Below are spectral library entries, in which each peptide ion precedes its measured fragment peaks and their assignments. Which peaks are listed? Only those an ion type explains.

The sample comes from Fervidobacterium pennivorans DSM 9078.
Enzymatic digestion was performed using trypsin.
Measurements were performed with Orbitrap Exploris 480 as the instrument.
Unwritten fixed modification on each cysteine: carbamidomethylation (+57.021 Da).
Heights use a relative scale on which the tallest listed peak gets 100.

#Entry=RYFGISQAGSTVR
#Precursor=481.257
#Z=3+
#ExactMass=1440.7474
120.081 (17)(imm. F) 129.066 (8)(int AG) 136.076 (11)(imm. Y) 157.109 (4)(y1-H2O) 158.092 (3)(y1-NH3)
173.129 (3)(int IS-CO) 175.119 (24)(y1) 198.088 (5)(int SQ-H2O) 201.123 (3)(int IS) 216.098 (22)(int SQ)
257.161 (5)(y2-NH3) 274.187 (5)(y2) 320.172 (4)(b2) 350.689 (8)(y7-H2O++) 353.687 (7)(b6-H2O++)
358.208 (3)(y3-NH3) 362.694 (8)(b6++) 375.234 (12)(y3) 439.242 (5)(a3) 467.240 (9)(b3)
496.267 (6)(a4) 501.280 (8)(y5-H2O) 507.234 (3)(b4-NH3) 519.288 (100)(y5) 524.261 (96)(b4)
590.325 (81)(y6) 609.350 (51)(a5) 637.344 (59)(b5) 696.384 (9)(a6) 701.355 (23)(y7-NH3)
706.366 (26)(b6-H2O) 718.381 (17)(y7) 724.380 (22)(b6) 788.389 (8)(y8-NH3) 805.420 (12)(y8)
824.441 (11)(a7) 852.435 (18)(b7)
//
How sure: 0.99